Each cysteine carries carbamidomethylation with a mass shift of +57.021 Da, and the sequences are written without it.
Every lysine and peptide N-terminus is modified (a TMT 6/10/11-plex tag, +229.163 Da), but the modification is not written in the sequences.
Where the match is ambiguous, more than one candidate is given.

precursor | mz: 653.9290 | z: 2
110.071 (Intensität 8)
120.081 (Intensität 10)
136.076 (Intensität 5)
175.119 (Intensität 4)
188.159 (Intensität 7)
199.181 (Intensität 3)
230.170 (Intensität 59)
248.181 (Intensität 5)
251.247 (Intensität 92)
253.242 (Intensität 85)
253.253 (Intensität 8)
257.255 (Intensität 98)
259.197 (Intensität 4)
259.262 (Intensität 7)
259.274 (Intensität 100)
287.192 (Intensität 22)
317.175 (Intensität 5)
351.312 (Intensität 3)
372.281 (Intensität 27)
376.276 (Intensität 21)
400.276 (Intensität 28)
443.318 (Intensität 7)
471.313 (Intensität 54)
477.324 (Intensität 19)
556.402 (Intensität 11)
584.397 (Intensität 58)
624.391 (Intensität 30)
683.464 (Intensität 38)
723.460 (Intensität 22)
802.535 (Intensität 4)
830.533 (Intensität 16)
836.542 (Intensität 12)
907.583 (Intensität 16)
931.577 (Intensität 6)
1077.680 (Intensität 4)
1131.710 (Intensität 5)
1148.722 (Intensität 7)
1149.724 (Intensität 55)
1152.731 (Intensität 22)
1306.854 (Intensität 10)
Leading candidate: GIALVFTK 99%
Mods: only the fixed ones; Chemical formula: C57[13C]8H109N11[15N]2O14; Mass error: +0.6 ppm; Protein match: Dynein heavy chain tail domain-containing protein (MGAL_10B018275, A0A8B6FLH4); Residues: 151-158; Taxon: Mytilus galloprovincialis; Order taken from the database: none
Assignments:
120.081	F immonium
230.170	cleaved tag
259.197	a1
287.192	b1
372.281	a2
376.276	y1
400.276	b2
443.318	a3
471.313	b3
477.324	y2
556.402	a4
584.397	b4
624.391	y3
683.464	b5
723.460	y4
802.535	a6
830.533	b6
836.542	y5
907.583	y6
931.577	b7
1306.854	parent

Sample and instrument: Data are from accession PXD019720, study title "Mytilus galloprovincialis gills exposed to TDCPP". The specimen is from Mytilus galloprovincialis. Recorded for this sample: run type: fraction series; material: gills; mixed conditions: control, solvent control (acetone) and TDCPP 10 µg/L at 7 and 28 days; extract: high pH reversed-phase peptide fraction; fraction: fraction 8. Protease: trypsin. Mass spectrometer used: LTQ Orbitrap Elite.